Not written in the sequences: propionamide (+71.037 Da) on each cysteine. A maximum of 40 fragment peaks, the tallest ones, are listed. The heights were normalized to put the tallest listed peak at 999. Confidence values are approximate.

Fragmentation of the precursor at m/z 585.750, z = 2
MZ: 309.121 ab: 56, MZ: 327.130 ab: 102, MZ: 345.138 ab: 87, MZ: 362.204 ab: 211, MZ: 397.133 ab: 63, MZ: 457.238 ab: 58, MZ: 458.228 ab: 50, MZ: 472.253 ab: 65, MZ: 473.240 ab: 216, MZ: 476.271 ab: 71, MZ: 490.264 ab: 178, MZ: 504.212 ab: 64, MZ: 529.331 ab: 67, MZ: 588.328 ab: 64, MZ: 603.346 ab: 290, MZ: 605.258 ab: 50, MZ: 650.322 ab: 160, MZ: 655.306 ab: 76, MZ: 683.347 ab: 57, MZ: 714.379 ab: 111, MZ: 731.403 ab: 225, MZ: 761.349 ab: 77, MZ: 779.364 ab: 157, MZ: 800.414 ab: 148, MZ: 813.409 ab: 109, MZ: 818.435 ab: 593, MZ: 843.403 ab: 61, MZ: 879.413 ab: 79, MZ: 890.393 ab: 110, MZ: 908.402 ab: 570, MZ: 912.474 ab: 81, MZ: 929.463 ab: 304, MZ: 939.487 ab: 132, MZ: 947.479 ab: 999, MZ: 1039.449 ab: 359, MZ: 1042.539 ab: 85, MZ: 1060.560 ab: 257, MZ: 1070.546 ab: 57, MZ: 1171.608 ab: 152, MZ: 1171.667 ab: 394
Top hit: MMEECSLEK
Confidence: 99%
Explained intensity: 22%; Species: Homo sapiens; Neutral mass: 1169.485 Da; Residues the ladder does not order: S6-K9
Peak assignments: 476.271 y4; 504.212 int(ECSL); 650.322 y5; 761.349 y6-H2O; 779.364 y6; 890.393 y7-H2O; 908.402 y7; 1039.449 y8

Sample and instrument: Sample source (organism): Homo sapiens. Recorded for this sample: material: cerebral cortex; clinical group: chronic traumatic encephalopathy; extract: sarkosyl-insoluble fraction. The peptides come from proteins digested with trypsin. The spectra were recorded on timsTOF Pro.